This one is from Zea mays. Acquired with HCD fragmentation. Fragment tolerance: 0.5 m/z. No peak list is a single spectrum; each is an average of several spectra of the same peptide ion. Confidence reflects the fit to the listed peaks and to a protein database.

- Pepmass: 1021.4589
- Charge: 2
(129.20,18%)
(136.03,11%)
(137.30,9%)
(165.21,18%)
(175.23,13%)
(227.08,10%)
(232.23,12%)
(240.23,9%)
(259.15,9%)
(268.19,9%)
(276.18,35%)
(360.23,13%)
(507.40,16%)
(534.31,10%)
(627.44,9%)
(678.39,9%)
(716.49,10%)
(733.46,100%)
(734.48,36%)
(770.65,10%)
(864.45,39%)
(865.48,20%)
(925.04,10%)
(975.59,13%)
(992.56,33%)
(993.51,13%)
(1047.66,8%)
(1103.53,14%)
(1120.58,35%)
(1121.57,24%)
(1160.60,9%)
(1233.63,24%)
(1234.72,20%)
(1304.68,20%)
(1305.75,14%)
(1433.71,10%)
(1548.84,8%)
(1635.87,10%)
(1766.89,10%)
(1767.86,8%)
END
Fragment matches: 175.23: y1 | 232.23: y2 | 360.23: y3 | 507.40: y4 | 733.46: y6 | 864.45: y7 | 992.56: y8 | 1120.58: y9 | 1233.63: y10 | 1304.68: y11 | 1433.71: y12 | 1548.84: y13 | 1635.87: y14 | 1766.89: y15 | 276.18: b2 | 716.49: y6-NH3 | 1103.53: y9-NH3 | 259.15: b2-NH3 | 1160.60: b10-H2O | 734.48: y6 iso1 | 865.48: y7 iso1 | 993.51: y8 iso1 | 1121.57: y9 iso1 | 1234.72: y10 iso1 | 1305.75: y11 iso1 | 1767.86: y15 iso1
Assignment: FQMSDEALQQMPEFQGR (0.99)
Formula: C87H132N24O29S2
Intensity explained: 78%
Order not fixed by the main ion series: F1-Q2, P12-E13